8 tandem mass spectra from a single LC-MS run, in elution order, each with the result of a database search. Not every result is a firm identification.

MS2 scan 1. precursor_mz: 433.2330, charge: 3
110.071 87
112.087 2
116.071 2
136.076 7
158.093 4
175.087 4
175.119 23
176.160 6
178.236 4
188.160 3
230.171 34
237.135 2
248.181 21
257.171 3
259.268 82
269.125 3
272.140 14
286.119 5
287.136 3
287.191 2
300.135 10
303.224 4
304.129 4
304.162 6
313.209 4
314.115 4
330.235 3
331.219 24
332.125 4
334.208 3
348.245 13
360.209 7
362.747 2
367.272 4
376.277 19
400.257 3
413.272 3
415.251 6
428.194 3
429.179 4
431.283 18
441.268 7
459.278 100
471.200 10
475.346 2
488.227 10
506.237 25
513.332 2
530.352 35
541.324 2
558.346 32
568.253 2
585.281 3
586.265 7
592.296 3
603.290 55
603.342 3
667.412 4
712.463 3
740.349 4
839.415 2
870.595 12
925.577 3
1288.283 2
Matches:
1. (+229.16)-TQVHPW(+15.99)ER (confidence 75%)
Peak assignments: 110.071 -> imm(H); 112.087 -> imm(R-NH3); 158.093 -> y1-NH3; 175.119 -> y1; 230.171 -> whole tag; 237.135 -> internal VH; 272.140 -> internal PW(+15.99)-CO; 287.136 -> y2-NH3; 300.135 -> internal PW(+15.99); 303.224 -> a1; 304.129 -> internal W(+15.99)E-CO; 304.162 -> y2; 314.115 -> internal W(+15.99)E-H2O; 331.219 -> b1; 332.125 -> internal W(+15.99)E; 429.179 -> internal PW(+15.99)E; 431.283 -> a2; 441.268 -> b2-H2O; 459.278 -> b2; 488.227 -> y3-H2O; 506.237 -> y3; 530.352 -> a3; 541.324 -> b3-NH3; 558.346 -> b3; 585.281 -> y4-H2O; 586.265 -> y4-NH3; 603.290 -> y4; 740.349 -> y5; 839.415 -> y6

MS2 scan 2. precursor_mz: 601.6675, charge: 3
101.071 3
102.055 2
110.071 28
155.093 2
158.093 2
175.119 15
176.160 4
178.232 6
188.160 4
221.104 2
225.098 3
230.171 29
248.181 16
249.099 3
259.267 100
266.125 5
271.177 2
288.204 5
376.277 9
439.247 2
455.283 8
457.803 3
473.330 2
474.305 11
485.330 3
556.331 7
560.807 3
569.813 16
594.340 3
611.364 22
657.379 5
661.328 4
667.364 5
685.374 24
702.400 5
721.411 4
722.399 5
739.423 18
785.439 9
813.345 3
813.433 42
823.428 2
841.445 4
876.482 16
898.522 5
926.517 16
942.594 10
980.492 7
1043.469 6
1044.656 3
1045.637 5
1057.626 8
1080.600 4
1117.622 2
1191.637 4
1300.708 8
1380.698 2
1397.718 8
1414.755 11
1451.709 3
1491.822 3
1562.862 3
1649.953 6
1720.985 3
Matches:
1. (+229.16)-PQTEQIHQHSVLR as its M+1 isotope (confidence 99%)
Peak assignments: 101.071 -> imm(Q); 102.055 -> imm(E); 110.071 -> imm(H); 158.093 -> y1-NH3; 175.119 -> y1; 225.098 -> internal HS; 230.171 -> whole tag; 266.125 -> internal HQ; 271.177 -> y2-NH3; 288.204 -> y2; 455.283 -> b2; 474.305 -> y4; 556.331 -> b3; 594.340 -> y5-NH3; 611.364 -> y5; 657.379 -> a4; 667.364 -> b4-H2O; 685.374 -> b4; 721.411 -> y6-H2O; 722.399 -> y6-NH3; 739.423 -> y6; 785.439 -> a5; 813.433 -> b5; 876.482 -> y7; 898.522 -> a6; 926.517 -> b6; 1117.622 -> y9; 1191.637 -> b8; 1397.718 -> b10-H2O

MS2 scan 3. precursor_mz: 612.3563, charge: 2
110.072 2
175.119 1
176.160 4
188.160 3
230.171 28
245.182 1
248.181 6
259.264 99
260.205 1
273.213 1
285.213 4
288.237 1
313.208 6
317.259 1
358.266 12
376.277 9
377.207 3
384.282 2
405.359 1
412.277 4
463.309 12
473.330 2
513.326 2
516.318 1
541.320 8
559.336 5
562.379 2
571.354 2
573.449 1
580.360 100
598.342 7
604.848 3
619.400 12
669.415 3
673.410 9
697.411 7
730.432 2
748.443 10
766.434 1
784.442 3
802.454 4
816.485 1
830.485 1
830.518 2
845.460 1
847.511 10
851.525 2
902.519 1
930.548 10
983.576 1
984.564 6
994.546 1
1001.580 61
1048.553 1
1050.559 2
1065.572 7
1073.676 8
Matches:
1. (+229.16)-M(+15.99)VEGVSK(+229.16) (confidence 90%)
Peak assignments: 230.171 -> whole tag; 358.266 -> y1-H2O; 376.277 -> y1; 377.207 -> b1; 412.277 -> b2-CH4SO; 463.309 -> y2; 541.320 -> b3-CH4SO; 562.379 -> y3; 580.360 -> parent-CH4SO 2+; 598.342 -> b4-CH4SO; 619.400 -> y4; 697.411 -> b5-CH4SO; 730.432 -> y5-H2O; 748.443 -> y5; 784.442 -> b6-CH4SO; 830.485 -> y6-NH3; 847.511 -> y6

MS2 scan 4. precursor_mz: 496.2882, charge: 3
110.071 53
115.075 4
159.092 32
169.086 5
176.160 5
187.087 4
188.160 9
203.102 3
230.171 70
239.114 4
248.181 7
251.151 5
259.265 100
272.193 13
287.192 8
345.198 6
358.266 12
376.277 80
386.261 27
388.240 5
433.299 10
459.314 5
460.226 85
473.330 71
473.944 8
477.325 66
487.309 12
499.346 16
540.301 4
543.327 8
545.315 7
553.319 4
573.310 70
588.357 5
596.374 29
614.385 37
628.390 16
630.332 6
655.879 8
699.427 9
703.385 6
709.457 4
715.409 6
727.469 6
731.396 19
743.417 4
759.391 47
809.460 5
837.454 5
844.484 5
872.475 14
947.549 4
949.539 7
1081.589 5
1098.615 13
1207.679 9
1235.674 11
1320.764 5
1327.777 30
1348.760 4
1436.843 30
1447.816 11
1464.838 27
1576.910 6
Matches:
1. (+229.16)-DDIWLHTK(+229.16) as its M+1 isotope (confidence 99%)
Peak assignments: 110.071 -> imm(H); 159.092 -> imm(W); 230.171 -> whole tag; 239.114 -> internal HT; 251.151 -> internal LH; 345.198 -> b1; 358.266 -> y1-H2O; 376.277 -> y1; 459.314 -> y2-H2O; 460.226 -> b2; 477.325 -> y2; 545.315 -> a3; 573.310 -> b3; 596.374 -> y3-H2O; 614.385 -> y3; 709.457 -> y4-H2O; 727.469 -> y4; 731.396 -> a4; 759.391 -> b4; 844.484 -> a5; 872.475 -> b5

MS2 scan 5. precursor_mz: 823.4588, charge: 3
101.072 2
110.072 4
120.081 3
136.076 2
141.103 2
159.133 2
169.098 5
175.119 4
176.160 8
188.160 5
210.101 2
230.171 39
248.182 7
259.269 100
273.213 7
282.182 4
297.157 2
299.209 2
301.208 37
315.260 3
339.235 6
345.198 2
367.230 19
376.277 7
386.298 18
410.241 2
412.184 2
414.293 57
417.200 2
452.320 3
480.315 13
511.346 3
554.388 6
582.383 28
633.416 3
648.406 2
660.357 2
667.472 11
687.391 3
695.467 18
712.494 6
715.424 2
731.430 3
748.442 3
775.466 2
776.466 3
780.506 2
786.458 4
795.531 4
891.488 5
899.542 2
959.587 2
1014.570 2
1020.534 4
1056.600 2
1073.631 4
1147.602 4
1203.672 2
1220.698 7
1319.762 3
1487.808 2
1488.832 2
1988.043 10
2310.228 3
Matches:
1. (+229.16)-HLPAQDEQVFNAIK(+229.16)NER as its M+1 isotope (confidence 99%)
Peak assignments: 101.072 -> imm(Q); 110.072 -> imm(H); 120.081 -> imm(F); 175.119 -> y1; 230.171 -> whole tag; 339.235 -> a1; 367.230 -> b1; 452.320 -> a2; 480.315 -> b2; 648.406 -> b4; 775.466 -> y4; 776.466 -> b5; 891.488 -> b6; 959.587 -> y6; 1020.534 -> b7; 1056.600 -> y7-NH3; 1073.631 -> y7; 1203.672 -> y8-NH3; 1220.698 -> y8; 1319.762 -> y9; 1988.043 -> y15

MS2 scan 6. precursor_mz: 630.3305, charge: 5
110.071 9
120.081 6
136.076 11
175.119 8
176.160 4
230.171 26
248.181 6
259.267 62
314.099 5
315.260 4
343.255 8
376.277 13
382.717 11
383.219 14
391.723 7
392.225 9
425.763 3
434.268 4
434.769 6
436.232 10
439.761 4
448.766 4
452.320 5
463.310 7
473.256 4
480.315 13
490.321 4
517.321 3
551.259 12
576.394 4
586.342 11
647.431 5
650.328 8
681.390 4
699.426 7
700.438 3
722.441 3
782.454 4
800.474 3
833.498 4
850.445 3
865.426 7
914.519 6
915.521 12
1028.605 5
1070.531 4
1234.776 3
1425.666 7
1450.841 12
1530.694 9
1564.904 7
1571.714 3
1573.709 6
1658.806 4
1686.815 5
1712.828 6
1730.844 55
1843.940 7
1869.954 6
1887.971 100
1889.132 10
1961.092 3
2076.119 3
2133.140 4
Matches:
1. (+229.16)-LHLEEDAGK(+229.16)LTHTGDGYSLVDFNR as its M+2 isotope (confidence 99%)
Peak assignments: 110.071 -> imm(H); 120.081 -> imm(F); 136.076 -> imm(Y); 175.119 -> y1; 230.171 -> whole tag; 315.260 -> a1; 343.255 -> b1; 436.232 -> y3; 452.320 -> a2; 480.315 -> b2; 551.259 -> y4; 650.328 -> y5; 722.441 -> b4; 850.445 -> y7; 1070.531 -> y9; 1564.904 -> b10; 1961.092 -> b14; 2076.119 -> b15; 2133.140 -> b16

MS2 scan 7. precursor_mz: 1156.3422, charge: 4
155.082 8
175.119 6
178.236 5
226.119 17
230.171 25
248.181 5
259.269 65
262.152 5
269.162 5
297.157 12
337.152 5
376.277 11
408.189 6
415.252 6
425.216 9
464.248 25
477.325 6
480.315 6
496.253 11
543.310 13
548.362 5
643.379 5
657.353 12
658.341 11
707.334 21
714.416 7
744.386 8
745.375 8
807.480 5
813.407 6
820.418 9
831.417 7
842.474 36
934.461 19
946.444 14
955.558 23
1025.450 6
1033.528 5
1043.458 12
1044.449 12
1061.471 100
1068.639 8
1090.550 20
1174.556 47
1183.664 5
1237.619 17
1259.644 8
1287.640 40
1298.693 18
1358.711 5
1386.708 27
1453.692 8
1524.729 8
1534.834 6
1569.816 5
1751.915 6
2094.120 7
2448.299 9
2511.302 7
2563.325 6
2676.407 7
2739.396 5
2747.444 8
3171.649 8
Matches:
1. (+229.16)-ANQNSSN(+0.98)DLLVPGAAQAIDQM(+15.99)K(+229.16)LEIASEFGVNLGADTTSR as its M+1 isotope (confidence 85%)
Peak assignments: 155.082 -> internal PG; 175.119 -> y1; 226.119 -> internal PGA; 230.171 -> whole tag; 262.152 -> y2; 297.157 -> internal PGAA; 415.252 -> b2; 425.216 -> internal PGAAQ; 464.248 -> y4; 496.253 -> internal PGAAQA; 543.310 -> b3; 657.353 -> b4; 707.334 -> y7; 744.386 -> b5; 813.407 -> b6-H2O; 820.418 -> y8; 831.417 -> b6; 934.461 -> y9; 946.444 -> b7; 1033.528 -> y10; 1043.458 -> b8-H2O; 1044.449 -> b8-NH3; 1061.471 -> b8; 1090.550 -> y11; 1174.556 -> b9; 1237.619 -> y12; 1259.644 -> a10; 1287.640 -> b10; 1358.711 -> a11; 1386.708 -> b11; 1453.692 -> y14; 1524.729 -> y15; 1569.816 -> y28 2+; 2448.299 -> y21-CH4SO; 2563.325 -> y22-CH4SO; 2676.407 -> y23-CH4SO; 2747.444 -> y24-CH4SO; 3171.649 -> y29-CH4SO

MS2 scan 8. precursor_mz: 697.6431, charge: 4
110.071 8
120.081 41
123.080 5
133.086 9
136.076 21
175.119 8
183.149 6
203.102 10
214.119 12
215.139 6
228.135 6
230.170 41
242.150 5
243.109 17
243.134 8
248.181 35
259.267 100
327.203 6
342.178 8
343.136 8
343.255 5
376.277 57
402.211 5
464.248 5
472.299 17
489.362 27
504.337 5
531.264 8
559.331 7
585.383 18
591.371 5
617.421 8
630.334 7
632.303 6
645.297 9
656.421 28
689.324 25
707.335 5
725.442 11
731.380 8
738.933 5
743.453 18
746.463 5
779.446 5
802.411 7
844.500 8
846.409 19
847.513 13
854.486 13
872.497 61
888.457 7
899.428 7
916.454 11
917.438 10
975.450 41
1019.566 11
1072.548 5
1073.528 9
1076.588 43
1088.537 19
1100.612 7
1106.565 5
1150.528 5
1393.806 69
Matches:
1. (+229.16)-DGEVTDEILQAALEIITEQLK(+229.16) as its M+1 isotope (confidence 98%)
Peak assignments: 230.170 -> whole tag; 376.277 -> y1; 489.362 -> y2; 531.264 -> b3; 617.421 -> y3; 630.334 -> b4; 731.380 -> b5; 746.463 -> y4; 846.409 -> b6; 847.513 -> y5; 975.450 -> b7; 1088.537 -> b8

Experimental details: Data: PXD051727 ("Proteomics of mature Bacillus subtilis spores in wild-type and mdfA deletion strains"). Sampled organism(s): Bacillus subtilis PY79. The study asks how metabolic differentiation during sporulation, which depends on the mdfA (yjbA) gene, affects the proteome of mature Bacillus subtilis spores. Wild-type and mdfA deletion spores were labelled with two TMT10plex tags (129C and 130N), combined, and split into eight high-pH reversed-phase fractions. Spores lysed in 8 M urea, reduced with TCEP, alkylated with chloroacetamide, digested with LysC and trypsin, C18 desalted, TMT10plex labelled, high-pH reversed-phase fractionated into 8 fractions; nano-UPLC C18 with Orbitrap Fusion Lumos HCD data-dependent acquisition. Sample conditions: strain: PY79; material: mature spores; extract: high pH reversed-phase peptide fraction; fraction: 4. Peptides were generated by digestion with trypsin.